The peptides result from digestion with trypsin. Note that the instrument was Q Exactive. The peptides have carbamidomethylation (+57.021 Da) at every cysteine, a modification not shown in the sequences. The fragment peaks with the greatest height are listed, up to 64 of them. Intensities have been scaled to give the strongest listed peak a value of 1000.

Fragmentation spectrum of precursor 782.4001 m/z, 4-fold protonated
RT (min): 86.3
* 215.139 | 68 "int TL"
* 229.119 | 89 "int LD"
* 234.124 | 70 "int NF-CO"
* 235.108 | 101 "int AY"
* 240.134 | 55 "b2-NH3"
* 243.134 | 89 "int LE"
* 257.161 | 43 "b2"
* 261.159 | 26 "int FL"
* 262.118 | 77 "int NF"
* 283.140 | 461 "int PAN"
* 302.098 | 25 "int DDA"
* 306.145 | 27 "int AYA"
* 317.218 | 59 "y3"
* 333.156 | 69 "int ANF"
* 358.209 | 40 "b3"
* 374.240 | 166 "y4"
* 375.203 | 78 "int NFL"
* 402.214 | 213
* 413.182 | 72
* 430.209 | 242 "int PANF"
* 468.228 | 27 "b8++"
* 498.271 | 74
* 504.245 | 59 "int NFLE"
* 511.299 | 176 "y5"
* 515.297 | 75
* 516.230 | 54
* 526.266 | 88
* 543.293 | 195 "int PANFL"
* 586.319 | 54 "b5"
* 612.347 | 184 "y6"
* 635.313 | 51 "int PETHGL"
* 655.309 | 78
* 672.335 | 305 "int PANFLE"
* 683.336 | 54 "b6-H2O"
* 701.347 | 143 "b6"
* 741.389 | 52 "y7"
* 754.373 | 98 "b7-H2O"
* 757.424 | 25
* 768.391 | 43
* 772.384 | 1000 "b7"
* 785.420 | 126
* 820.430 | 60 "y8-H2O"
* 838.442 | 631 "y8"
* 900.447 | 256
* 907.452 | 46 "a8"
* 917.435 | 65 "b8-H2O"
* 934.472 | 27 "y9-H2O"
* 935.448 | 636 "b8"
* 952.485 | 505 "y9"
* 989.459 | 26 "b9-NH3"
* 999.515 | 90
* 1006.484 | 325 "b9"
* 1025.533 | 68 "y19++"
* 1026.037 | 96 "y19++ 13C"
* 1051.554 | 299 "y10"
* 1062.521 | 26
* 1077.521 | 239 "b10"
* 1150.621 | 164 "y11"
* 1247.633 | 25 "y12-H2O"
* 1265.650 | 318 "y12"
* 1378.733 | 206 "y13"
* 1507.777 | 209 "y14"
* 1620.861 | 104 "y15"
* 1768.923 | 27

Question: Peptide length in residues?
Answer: Residue count: 29.

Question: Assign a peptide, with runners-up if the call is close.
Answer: KQTLDDAYAAPANFLEIDVVNPETHGLGK
Probability correct: 0.99
Alternative assignments: none in contention

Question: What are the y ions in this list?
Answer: y3, y4, y5, y6, y7, y8, y9, y10, y11, y12, y13, y14, y15 and y19.

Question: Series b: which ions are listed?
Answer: b2, b3, b5, b6, b7, b8, b9 and b10.

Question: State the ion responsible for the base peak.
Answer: The peak at m/z 772.384 comes from b7, that is, the first 7 residues (KQTLDDA), charge 1+.

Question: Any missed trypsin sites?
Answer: 1, located after K1.